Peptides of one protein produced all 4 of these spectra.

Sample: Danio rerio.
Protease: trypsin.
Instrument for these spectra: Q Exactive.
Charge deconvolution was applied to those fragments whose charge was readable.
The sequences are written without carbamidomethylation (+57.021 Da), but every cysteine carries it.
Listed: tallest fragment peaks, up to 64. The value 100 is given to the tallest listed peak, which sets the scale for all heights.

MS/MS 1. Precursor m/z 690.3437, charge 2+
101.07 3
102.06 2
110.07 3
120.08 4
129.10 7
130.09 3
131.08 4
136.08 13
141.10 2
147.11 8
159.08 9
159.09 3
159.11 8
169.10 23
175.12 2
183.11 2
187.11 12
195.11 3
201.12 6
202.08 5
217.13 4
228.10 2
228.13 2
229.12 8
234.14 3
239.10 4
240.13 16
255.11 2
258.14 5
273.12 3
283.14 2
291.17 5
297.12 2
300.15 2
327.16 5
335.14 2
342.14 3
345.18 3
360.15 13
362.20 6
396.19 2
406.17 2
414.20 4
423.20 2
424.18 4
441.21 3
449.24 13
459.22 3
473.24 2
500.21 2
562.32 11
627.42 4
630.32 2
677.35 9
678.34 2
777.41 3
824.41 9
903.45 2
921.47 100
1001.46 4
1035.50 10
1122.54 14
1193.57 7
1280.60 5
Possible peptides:
1. VSASNPFDLSAGSK [99%]
Interpreted peaks:
y1 147.11
y2 234.14
y3 291.17
y4 362.20
y5 449.24
y6 562.32
y7 677.35
y8 824.41
y9 921.47
y10 1035.50
y11 1122.54
y12 1193.57
b2 187.11
b3 258.14
b4 345.18
b5 459.22
y1-18 129.10
y1-17 130.09
y9-18 903.45
b2-18 169.10
b3-18 240.13
b4-18 327.16
b5-18 441.21
b10-17 1001.46
a2 159.11
internal SA-28 131.08
internal SA 159.08
internal LS-18 183.11
internal LS 201.12
internal SN 202.08
internal DL 229.12
internal ASN-18 255.11
internal ASN 273.12
internal PFD 360.15
internal PFDL 473.24
imm(F) 120.08

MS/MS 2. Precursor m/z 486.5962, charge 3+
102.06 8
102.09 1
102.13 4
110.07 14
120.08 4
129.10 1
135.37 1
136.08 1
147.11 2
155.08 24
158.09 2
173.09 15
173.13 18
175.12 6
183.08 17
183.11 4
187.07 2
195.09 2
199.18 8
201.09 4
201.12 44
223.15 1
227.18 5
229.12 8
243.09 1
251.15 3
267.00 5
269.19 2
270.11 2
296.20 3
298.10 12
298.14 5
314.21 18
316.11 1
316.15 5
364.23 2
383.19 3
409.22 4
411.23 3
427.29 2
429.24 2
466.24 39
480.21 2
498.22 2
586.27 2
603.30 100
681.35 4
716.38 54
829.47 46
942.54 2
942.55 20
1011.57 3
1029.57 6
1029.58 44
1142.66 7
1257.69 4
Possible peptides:
1. EADLSLLLHGFSR [99%]
Interpreted peaks:
y1 175.12
y3 409.22
y4 466.24
y5 603.30
y6 716.38
y7 829.47
y8 942.55
y9 1029.58
y10 1142.66
y11 1257.69
b2 201.09
b3 316.11
y1-17 158.09
y5-17 586.27
y9-18 1011.57
b2-18 183.08
b3-18 298.10
b5-18 498.22
a1 102.06
a2 173.09
internal LS-28 173.13
internal LS-18 183.11
internal AD 187.07
internal HG 195.09
internal LL-28 199.18
internal LS 201.12
internal LH-28 223.15
internal LL 227.18
internal DL 229.12
internal LH 251.15
internal LSL-18 296.20
internal DLS-18 298.14
internal LSL 314.21
internal DLS 316.15
internal LLH 364.23
internal LSLL 427.29
internal DLSL 429.24
imm(H) 110.07
imm(F) 120.08

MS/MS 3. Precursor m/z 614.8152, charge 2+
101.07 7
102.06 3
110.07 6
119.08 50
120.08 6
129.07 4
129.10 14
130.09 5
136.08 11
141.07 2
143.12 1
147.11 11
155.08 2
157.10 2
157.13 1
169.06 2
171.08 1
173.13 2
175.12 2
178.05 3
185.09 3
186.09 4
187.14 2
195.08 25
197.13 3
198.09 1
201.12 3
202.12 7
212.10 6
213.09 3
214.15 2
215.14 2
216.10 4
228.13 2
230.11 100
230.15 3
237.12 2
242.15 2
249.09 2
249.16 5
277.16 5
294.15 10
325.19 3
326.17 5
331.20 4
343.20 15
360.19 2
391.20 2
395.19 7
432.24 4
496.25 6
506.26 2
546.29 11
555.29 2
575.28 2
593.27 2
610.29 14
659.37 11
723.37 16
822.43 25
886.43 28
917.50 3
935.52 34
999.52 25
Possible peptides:
1. TQLYINTTM[Oxidation]K [99%]
Interpreted peaks:
y1 147.11
y2 294.15
y3 395.19
y4 496.25
y5 610.29
y6 723.37
y7 886.43
y8 999.52
b2 230.11
b3 343.20
b4 506.26
y1-18 129.10
y1-17 130.09
y2-64 230.15
y3-64 331.20
y4-64 432.24
y5-64 546.29
y6-64 659.37
y7-64 822.43
y8-64 935.52
y9-18^2 555.29
b2-18 212.10
b2-17 213.09
b3-18 325.19
b3-17 326.17
a2 202.12
internal NT-18 198.09
internal QL-28 214.15
internal NT 216.10
internal IN 228.13
internal QL 242.15
internal TM[Oxidation] 249.09
internal LY-28 249.16
internal LY 277.16
internal YIN 391.20
imm(Q) 101.07
imm(Y) 136.08

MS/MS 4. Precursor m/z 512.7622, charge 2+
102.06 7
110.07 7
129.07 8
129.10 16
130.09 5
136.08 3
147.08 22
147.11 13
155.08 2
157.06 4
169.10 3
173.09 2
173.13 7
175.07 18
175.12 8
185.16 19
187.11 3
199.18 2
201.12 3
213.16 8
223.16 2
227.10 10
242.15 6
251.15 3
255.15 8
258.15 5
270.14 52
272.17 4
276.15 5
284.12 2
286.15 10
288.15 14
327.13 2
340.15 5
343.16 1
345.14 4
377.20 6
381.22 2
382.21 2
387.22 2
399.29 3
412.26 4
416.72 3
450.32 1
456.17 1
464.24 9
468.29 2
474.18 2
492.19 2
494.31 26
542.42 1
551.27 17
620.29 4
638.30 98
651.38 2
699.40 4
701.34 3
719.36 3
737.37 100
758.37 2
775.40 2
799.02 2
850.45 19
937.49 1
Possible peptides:
1. SSIVSSSTEK [99%]
Interpreted peaks:
y1 147.11
y2 276.15
y3 377.20
y4 464.24
y5 551.27
y6 638.30
y7 737.37
y8 850.45
y9 937.49
b2 175.07
b3 288.15
b4 387.22
y1-18 129.10
y1-17 130.09
y2-18 258.15
y6-18 620.29
y7-18 719.36
y8-18^2 416.72
b2-18 157.06
b3-18 270.14
a2 147.08
internal VS-18 169.10
internal SI-28 173.13
internal IV-28 185.16
internal VS 187.11
internal SI 201.12
internal IV 213.16
imm(E) 102.06

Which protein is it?
Reticulon (rtn1a, Q4G5V7).

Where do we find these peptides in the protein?
VSASNPFDLSAGSK (452-465), SSIVSSSTEK (607-616), EADLSLLLHGFSR (617-629), TQLYINTTMK (722-731).

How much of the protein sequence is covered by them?
The peptides cover 47 of the 818 residues, i.e. 6%.